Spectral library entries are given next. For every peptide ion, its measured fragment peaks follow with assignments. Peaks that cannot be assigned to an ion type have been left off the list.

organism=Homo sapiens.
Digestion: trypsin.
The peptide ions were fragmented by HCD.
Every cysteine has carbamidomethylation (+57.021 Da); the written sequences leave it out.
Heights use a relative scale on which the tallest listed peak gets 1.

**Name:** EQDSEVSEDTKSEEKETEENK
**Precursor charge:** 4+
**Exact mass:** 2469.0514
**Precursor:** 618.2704
m/z I(rel) ion
175.07 0.10 int. DS-CO
185.06 0.08 int. DS-H2O
189.09 0.24 int. SE-CO
199.07 0.27 int. SE-H2O
203.07 0.10 int. DS
217.08 0.45 int. SE
240.10 0.71 b(2)-H2O
241.08 0.04 b(2)-NH3
261.16 0.26 y(2)
314.10 0.35 int. DSE-H2O
332.11 0.29 int. DSE
355.12 0.26 b(3)-H2O
390.20 0.10 y(3)
439.22 0.04 y(7)(2+)
442.15 0.16 b(4)-H2O
503.74 0.04 y(8)(2+)
519.24 0.08 y(4)
522.91 0.04 y(13)(3+)
523.24 0.07 y(13)(3+) 13C
594.93 0.55 y(15)(3+)
611.78 0.11 y(10)(2+)
620.29 0.20 y(5)
627.95 0.33 y(16)(3+)
675.82 0.08 y(11)(2+)
699.98 0.08 y(18)(3+)
726.35 0.19 y(12)(2+)
738.32 0.24 y(19)(3+)
749.33 0.24 y(6)
775.34 0.09 y(13)-NH3(2+)
783.86 0.27 y(13)(2+)
848.38 0.17 y(14)(2+)
848.88 0.21 y(14)(2+) 13C
882.89 0.10 y(15)-H2O(2+)
891.90 1.00 y(15)(2+)
932.92 0.04 y(16)-NH3(2+)
941.43 0.27 y(16)(2+)
$$$$
Chance of being right: 99%

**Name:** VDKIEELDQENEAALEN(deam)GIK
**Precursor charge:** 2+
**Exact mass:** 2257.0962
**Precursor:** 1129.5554
m/z I(rel) ion
244.13 0.12 int. DK
260.20 0.12 y(2)
317.22 0.78 y(3)
343.20 0.23 b(3)
432.24 1.00 y(4)
438.27 0.24 b(4)-H2O
456.28 0.60 b(4)
543.27 0.13 y(5)-H2O
561.29 0.49 y(5)
585.32 0.30 b(5)
674.37 0.42 y(6)
714.36 0.30 b(6)
745.41 0.33 y(7)
816.45 0.29 y(8)
827.45 0.31 b(7)
942.47 0.31 b(8)
945.49 0.12 y(9)
1022.49 0.12 y(18)(2+)
1059.53 0.34 y(10)
1120.55 0.21 p-H2O(2+)
1121.05 0.35 p-NH3(2+)
1188.57 0.24 y(11)
1299.61 0.24 y(12)-NH3
1316.64 0.49 y(12)
1431.66 0.58 y(13)
1513.69 0.15 b(13)
1544.73 0.26 y(14)
1584.73 0.14 b(14)
1673.78 0.35 y(15)
1697.81 0.14 b(15)
1802.82 0.36 y(16)
1826.86 0.19 b(16)
1915.90 0.11 y(17)
1916.91 0.14 y(17) 13C
1941.90 0.18 b(17)
$$$$
Chance of being right: 99%

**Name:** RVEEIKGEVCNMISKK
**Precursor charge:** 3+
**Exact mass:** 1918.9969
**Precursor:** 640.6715
m/z I(rel) ion
104.05 0.11 Imm-M
120.08 0.16 b(2)-NH3(2+)
129.10 1.00 y(1)-H2O
130.09 0.23 y(1)-NH3
147.11 0.39 y(1)
216.13 0.26 int. SK
275.21 0.12 y(2)
362.24 0.19 y(3)
406.73 0.10 b(7)(2+)
471.25 0.12 b(8)(2+)
475.32 0.07 y(4)
514.26 0.37 b(4)
583.28 0.11 y(10)(2+)
599.34 0.13 a(5)
627.35 0.54 b(5)
634.67 0.28 p-H2O(3+)
635.00 0.47 p-NH3(3+)
647.33 0.10 y(11)(2+)
657.82 0.09 b(11)(2+)
703.87 0.04 y(12)(2+)
720.40 0.11 y(6)
723.34 0.10 b(12)(2+)
755.44 0.20 b(6)
824.40 0.10 y(14)-NH3(2+)
880.43 0.29 y(7)
887.45 0.16 b(15)(2+)
979.49 0.11 y(8)
1165.57 0.18 y(10)
$$$$
Chance of being right: 99%

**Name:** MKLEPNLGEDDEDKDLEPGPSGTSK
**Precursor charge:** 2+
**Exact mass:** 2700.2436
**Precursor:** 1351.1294
m/z I(rel) ion
129.10 0.04 y(1)-H2O
260.14 0.03 b(2)
355.22 0.02 b(3)-H2O
484.26 0.02 b(4)-H2O
502.26 0.14 b(4)
576.29 0.10 y(6)
633.32 0.03 y(7)
712.36 0.04 y(8)-H2O
730.37 1.00 y(8)
826.44 0.03 b(7)
859.41 0.08 y(9)
972.50 0.15 y(10)
1012.50 0.03 b(9)
1087.52 0.03 y(11)
1091.99 0.03 y(21)-NH3(2+)
1100.50 0.27 y(21)(2+)
1100.99 0.40 y(21)(2+) 13C
1127.53 0.09 b(10)
1156.01 0.07 y(22)-H2O(2+)
1165.02 0.04 y(22)(2+)
1215.62 0.04 y(12)
1221.54 0.06 y(23)(2+)
1242.54 0.08 b(11)
1330.63 0.02 y(13)
1342.13 0.16 p-H2O(2+)
1342.62 0.42 p-NH3(2+)
1459.68 0.07 y(14)
1486.62 0.10 b(13)
1574.71 0.06 y(15)
1875.77 0.06 y(18)
1876.78 0.09 y(18) 13C
1971.89 0.18 b(17)
1972.88 0.30 b(17) 13C
2199.94 0.08 y(21)
$$$$
Chance of being right: 99%